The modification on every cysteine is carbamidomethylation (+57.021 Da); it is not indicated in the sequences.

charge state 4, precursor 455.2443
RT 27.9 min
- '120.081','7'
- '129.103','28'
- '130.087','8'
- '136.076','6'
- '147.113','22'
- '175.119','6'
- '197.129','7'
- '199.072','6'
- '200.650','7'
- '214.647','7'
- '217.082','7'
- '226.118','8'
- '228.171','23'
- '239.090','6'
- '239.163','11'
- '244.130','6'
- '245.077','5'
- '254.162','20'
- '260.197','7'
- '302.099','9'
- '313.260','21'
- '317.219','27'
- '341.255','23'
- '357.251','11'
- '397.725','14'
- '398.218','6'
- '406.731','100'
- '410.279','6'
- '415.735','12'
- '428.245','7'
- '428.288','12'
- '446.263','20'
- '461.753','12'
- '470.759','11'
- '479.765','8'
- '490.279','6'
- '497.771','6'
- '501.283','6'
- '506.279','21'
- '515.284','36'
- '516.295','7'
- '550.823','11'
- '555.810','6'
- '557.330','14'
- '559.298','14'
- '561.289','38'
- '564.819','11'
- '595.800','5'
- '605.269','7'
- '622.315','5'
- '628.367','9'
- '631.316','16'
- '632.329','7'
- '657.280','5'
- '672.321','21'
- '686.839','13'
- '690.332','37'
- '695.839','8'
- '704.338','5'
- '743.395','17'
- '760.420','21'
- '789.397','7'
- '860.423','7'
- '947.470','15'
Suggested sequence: ESQ[+0.9840]TEVNAKASEILGLK (confidence 55%); else ESQTEVN[+0.9840]AKASEILGLK (confidence 35%)
Protein match: Leucine zipper putative tumor suppressor 1 (LZTS1, Q9Y250)
Position in protein: 400-416
Precursor neutral mass: 1816.948 Da
Assigned peaks, assuming the first:
- '120.081','7' none
- '129.103','28' y_1-H2O
- '130.087','8' y_1-NH3
- '136.076','6' none
- '147.113','22' y_1
- '175.119','6' none
- '197.129','7' none
- '199.072','6' b_2-H2O
- '200.650','7' none
- '214.647','7' none
- '217.082','7' b_2
- '226.118','8' none
- '228.171','23' none
- '239.090','6' none
- '239.163','11' none
- '244.130','6' none
- '245.077','5' none
- '254.162','20' none
- '260.197','7' y_2
- '302.099','9' none
- '313.260','21' none
- '317.219','27' y_3
- '341.255','23' none
- '357.251','11' none
- '397.725','14' none
- '398.218','6' none
- '406.731','100' none
- '410.279','6' none
- '415.735','12' none
- '428.245','7' none
- '428.288','12' none
- '446.263','20' none
- '461.753','12' none
- '470.759','11' none
- '479.765','8' none
- '490.279','6' none
- '497.771','6' none
- '501.283','6' none
- '506.279','21' none
- '515.284','36' none
- '516.295','7' none
- '550.823','11' none
- '555.810','6' none
- '557.330','14' none
- '559.298','14' none
- '561.289','38' none
- '564.819','11' none
- '595.800','5' none
- '605.269','7' none
- '622.315','5' none
- '628.367','9' none
- '631.316','16' none
- '632.329','7' none
- '657.280','5' b_6-H2O
- '672.321','21' none
- '686.839','13' none
- '690.332','37' none
- '695.839','8' none
- '704.338','5' none
- '743.395','17' none
- '760.420','21' none
- '789.397','7' none
- '860.423','7' none
- '947.470','15' none

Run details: Biological source: Homo sapiens. The proteins underwent trypsin digestion. The fragments were produced by HCD.